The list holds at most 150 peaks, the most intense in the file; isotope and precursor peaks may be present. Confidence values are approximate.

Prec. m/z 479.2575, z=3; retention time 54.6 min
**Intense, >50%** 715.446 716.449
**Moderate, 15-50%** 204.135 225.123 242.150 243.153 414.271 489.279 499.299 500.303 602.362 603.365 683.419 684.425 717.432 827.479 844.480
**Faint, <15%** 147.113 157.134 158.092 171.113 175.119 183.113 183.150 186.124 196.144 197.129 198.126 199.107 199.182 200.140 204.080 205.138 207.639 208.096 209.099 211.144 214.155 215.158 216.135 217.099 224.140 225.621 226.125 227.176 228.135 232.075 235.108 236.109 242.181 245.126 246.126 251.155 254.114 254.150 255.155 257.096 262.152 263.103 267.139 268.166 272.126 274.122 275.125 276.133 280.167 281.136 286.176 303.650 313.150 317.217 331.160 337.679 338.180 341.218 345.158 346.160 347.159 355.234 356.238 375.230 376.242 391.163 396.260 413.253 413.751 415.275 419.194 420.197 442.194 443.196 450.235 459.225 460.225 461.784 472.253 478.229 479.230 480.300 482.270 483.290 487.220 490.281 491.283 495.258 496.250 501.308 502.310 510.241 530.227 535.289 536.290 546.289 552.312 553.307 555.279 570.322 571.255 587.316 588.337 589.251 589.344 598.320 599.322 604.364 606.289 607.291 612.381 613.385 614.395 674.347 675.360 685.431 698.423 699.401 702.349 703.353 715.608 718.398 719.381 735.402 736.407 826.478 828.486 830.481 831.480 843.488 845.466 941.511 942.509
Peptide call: SKDFQLFSS(-h2o)PLGK
Confidence: favoured
Also possible: SKDFQLFS(-h2o)SPLGK - outside chance
Too few site-determining ions to place the modification firmly.
Precursor neutral mass: 1434.751 Da
Annotation, taking the likeliest candidate:
y1+	147.113
y2-H2O+	186.124
b2-H2O+	198.126
b2-NH3+	199.107
y2+	204.135
y2+ isotope	205.138
y4++	207.639
b2+	216.135
y5++	242.150
b5++	303.650
b3-H2O+	313.150
y3+	317.217
b3+	331.160
y4-H2O+	396.260
y4+	414.271
y4+ isotope	415.275
y5+	483.290
y6-H2O+	552.312
y10++	553.307
y6+	570.322
b5-NH3+	589.251
b5+	606.289
b5+ isotope	607.291
b6-NH3+	702.349
b6-NH3+ isotope	703.353
b6+	719.381
y8+	830.481
y8+ isotope	831.480
y9-NH3+	941.511
y9-NH3+ isotope	942.509

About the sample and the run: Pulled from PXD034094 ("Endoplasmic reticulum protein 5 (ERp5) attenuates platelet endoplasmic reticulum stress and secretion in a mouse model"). Sample: Mus musculus. Sample details: genotype: wild type; material: platelet releasate; treatment: thrombin 0.5 U/ml; time: 5 min; sex: male. Enzyme used for proteolysis: trypsin. Spectra were acquired by HCD fragmentation; the instrument was Q Exactive HF.